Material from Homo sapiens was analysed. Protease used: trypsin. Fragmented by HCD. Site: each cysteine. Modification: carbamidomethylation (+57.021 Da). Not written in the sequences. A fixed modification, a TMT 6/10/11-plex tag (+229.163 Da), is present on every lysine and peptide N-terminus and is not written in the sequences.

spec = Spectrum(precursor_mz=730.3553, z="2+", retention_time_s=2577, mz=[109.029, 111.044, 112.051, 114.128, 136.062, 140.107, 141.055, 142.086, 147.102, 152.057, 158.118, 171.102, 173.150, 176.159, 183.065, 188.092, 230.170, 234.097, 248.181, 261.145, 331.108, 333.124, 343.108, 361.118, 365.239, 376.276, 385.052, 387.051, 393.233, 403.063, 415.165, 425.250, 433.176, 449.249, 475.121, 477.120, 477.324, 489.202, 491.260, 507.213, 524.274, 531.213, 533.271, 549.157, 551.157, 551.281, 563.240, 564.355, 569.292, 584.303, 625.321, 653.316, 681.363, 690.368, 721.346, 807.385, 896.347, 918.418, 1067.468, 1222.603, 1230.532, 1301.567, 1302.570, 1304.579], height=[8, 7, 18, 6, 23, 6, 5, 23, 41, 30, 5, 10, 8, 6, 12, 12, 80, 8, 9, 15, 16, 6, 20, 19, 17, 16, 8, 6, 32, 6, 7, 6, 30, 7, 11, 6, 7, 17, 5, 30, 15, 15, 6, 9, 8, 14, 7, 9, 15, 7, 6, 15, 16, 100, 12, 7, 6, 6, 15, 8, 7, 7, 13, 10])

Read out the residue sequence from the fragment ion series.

The 2+ precursor at m/z 730.3553 corresponds to a neutral mass of 1458.696 Da.

y series | from C-terminus | start H2O + H+ (19.018):
y1 376.276: +357.258 = K(+229.16)
y2 477.324: +101.048 = T
y3 564.355: +87.031 = S
y4 807.385: +243.030 = Y(+79.97)
y6 1067.468: +260.083 = a mass that would fit E + M
MH+ minus the last y ion: 392.24 = Y with the terminal +229.16

b-ion ladder, read starting at the N-terminus, from a single proton (1.007):
b1 393.233: +392.226 = Y with the terminal +229.16
b2 524.274: +131.041 = M
b3 653.316: +129.042 = E
b4 896.347: +243.031 = Y(+79.97)
Beyond the last b ion, up to the whole peptide (MH+, less water): 545.35 = an unassigned stretch

Assigned peptide YMEY[+79.9663]STK, theoretical mass 1458.687 Da.

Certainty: very strong, 99%
What each peak is:
| m/z | ion |
|---|---|
| 376.276 | y1 |
| 477.324 | y2 |
| 564.355 | y3 |
| 807.385 | y4 |
| 1067.468 | y6 |
| 393.233 | b1 |
| 524.274 | b2 |
| 653.316 | b3 |
| 896.347 | b4 |
| 918.418 | y5-H2O |
| 365.239 | a1 |
| 625.321 | a3 |
| 681.363 | precursor-H3PO4++ |
| 721.346 | precursor-H2O++ |
| 230.170 | whole tag |